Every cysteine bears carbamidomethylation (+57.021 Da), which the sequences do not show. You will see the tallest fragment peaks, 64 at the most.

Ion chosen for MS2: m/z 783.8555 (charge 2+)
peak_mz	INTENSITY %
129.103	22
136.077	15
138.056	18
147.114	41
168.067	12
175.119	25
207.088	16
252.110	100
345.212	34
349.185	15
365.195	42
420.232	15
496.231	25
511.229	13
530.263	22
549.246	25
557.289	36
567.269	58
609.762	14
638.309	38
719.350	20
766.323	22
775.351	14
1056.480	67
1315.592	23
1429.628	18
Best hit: HNSATPDEQTHMAK
Match probability: 90%
Next best: none found
PTMs: none
Precursor error: +4.6 ppm
Bonds covered: 5 of 13
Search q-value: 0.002
Observed mass: 1565.696 Da
Interpreted peaks: 252.11 [b2], 1056.48 [y9], 147.11 [y1], 1315.59 [y12], 129.10 [y1-H2O], 1429.63 [y13], 349.19 [y3], 775.35 [p-NH3^2], 609.76 [b11^2], 511.23 [b5]

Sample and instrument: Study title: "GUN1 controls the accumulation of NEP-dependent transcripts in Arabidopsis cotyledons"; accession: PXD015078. The biological source of the sample is Arabidopsis thaliana. Sample details: strain: Col-0; genotype: wild type; material: seedlings (cotyledons); treatment: none (no lincomycin); time: 6 days after sowing; extract: soluble protein fraction. The digesting enzyme was trypsin. Instrument: Q Exactive.